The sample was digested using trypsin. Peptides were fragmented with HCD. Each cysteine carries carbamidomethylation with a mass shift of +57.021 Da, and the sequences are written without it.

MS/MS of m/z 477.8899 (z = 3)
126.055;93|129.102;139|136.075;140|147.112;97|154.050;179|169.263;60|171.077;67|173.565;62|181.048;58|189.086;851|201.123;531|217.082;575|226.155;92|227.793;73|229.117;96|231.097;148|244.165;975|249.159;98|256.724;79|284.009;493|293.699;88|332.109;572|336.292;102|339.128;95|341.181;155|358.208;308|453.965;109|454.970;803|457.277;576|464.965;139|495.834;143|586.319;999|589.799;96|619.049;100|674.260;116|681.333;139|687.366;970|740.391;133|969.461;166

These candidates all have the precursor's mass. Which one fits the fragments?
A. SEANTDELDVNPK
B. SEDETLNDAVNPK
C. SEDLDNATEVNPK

Candidate C. Ion types: b and y; matched: 5 for A, 6 for B and 9 for C.

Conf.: 0.99
What each peak is: y5 at 586.319 | y2 at 244.165 | y6 at 687.366 | a2 at 189.086 | y4 at 457.277 | b2 at 217.082 | b3 at 332.109 | internal DL-CO at 201.123 | y3 at 358.208 | y9-H2O at 969.461 | y3-NH3 at 341.181 | internal TE at 231.097 | y1-H2O at 129.102 | y7-H2O at 740.391 | b6 at 674.260 | y1 at 147.112 | internal DL at 229.117 | y2-H2O at 226.155